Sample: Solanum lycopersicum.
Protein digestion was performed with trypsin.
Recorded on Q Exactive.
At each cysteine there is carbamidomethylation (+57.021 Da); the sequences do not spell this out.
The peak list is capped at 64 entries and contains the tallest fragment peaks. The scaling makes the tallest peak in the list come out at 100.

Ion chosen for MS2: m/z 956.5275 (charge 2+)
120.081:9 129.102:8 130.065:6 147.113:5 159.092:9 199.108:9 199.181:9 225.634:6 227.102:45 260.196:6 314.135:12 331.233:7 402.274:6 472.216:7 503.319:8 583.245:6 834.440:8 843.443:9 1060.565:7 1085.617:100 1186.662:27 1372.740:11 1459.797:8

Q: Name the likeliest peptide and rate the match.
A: LIPESWTPESGLVTAALK (0.99)

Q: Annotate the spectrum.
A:
y11: 1085.62
internal PE: 227.10
y12: 1186.66
internal PES: 314.14
y13: 1372.74
imm W: 159.09
y16²⁺: 843.44
a2: 199.18
internal TP: 199.11
y16-H2O²⁺: 834.44
y14: 1459.80
y1-H2O: 129.10
y5: 503.32
y3: 331.23
internal SWTP: 472.22
y4: 402.27
y2: 260.20
y1: 147.11

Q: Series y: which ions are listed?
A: y1, y2, y3, y4, y5, y11, y12, y13, y14 and y16.

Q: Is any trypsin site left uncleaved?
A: No.

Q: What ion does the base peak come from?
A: For m/z 1085.617, the assignment is y11: the last 11 residues (PESGLVTAALK), charge 1+.

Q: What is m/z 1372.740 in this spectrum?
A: The ion y13 accounts for m/z 1372.740: the last 13 residues (WTPESGLVTAALK), charge 1+.